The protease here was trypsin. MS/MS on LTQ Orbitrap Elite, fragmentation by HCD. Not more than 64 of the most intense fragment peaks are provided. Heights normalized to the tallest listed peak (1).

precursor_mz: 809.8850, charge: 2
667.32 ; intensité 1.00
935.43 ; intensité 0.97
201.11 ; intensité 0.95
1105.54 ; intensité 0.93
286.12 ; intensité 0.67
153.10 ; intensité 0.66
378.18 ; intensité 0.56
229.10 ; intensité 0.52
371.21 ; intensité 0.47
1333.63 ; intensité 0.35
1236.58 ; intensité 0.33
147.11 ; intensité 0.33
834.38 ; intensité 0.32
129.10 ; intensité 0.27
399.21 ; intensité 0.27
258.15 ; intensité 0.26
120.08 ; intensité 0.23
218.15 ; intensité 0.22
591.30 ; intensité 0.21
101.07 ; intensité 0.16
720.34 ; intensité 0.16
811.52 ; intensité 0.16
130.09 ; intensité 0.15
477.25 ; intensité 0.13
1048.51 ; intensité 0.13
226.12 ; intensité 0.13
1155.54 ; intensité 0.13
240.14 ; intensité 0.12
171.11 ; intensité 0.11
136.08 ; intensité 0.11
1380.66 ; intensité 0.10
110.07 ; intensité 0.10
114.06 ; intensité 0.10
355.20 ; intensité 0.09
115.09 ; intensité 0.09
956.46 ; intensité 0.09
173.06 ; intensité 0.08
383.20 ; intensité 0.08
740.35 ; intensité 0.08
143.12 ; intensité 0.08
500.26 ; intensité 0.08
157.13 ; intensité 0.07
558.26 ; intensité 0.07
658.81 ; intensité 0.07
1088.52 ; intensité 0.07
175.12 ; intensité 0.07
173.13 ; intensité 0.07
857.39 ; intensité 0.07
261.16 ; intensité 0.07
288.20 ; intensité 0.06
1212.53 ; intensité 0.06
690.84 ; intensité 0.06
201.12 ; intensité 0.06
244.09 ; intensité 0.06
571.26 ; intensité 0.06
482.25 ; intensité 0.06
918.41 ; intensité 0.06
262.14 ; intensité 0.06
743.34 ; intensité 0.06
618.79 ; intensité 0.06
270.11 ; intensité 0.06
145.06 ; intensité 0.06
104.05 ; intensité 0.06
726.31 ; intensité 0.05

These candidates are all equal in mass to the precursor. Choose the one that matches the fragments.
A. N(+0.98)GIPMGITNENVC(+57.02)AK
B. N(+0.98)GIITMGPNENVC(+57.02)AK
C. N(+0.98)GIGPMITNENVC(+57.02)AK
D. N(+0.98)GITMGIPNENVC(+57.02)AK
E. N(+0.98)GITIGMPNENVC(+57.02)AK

A = N(+0.98)GIPMGITNENVC(+57.02)AK. b and y ions with a match: 16 for A, 10 for B, 13 for C, 10 for D and 10 for E.

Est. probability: 0.98
Peaks accounted for:
ion	m/z
y12++	667.32
y8+	935.43
internal-PM-CO	201.11
y10+	1105.54
internal-PMG	286.12
y3+	378.18
internal-PM	229.10
y12+	1333.63
y11+	1236.58
y1+	147.11
y7+	834.38
y1-H2O+	129.10
internal-GIPM	399.21
a3+	258.15
y2+	218.15
y5+	591.30
y6+	720.34
y1-NH3+	130.09
y4+	477.25
y9+	1048.51
internal-GI	171.11
a4+	355.20
b2+	173.06
b4+	383.20
internal-GI-CO	143.12
internal-PMGIT	500.26
y12-NH3++	658.81
y10-NH3+	1088.52
y2-NH3+	201.12
internal-NE	244.09
y8-NH3+	918.41
y11++	618.79
a2+	145.06
imm. M	104.05